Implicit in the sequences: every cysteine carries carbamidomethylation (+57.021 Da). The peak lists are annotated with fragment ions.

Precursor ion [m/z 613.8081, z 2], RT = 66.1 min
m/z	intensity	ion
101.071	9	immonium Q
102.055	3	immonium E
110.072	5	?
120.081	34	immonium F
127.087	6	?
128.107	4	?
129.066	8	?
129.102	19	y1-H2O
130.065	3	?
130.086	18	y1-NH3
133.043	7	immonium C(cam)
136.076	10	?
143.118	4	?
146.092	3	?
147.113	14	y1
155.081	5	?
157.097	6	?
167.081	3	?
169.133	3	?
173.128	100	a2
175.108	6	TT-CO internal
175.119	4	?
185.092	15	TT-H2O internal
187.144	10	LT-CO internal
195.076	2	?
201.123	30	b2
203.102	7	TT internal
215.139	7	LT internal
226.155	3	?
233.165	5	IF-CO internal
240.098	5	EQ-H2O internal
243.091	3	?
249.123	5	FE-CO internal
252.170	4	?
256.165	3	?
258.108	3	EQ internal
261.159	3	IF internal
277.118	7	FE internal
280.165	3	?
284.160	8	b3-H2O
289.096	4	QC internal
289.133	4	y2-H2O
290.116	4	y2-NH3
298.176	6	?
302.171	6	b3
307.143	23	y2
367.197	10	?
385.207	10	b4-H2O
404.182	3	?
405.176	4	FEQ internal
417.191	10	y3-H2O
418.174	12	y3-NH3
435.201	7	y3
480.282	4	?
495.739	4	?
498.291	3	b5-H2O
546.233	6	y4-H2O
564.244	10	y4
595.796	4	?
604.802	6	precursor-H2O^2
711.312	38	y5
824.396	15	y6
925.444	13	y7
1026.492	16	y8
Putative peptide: SLTTIFEQCK
Est. probability: 99%
Chemical formula: C53H87N13O18S | Calculated monoisotopic mass: 1225.6013 Da | Explained intensity: 81% | Neutral mass: 1225.602 Da

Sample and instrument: Taxonomy: Brugia malayi. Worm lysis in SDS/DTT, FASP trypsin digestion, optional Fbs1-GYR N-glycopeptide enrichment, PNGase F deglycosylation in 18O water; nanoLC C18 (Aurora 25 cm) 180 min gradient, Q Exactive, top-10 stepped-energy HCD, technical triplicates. Conditions of this sample: material: microfilariae; time: microfilariae; treatment: PNGase F deglycosylation in 18O water; extract: total tryptic peptides (no enrichment). Protein digestion was performed with trypsin. The measurements used Q Exactive as the mass spectrometer and HCD for fragmentation.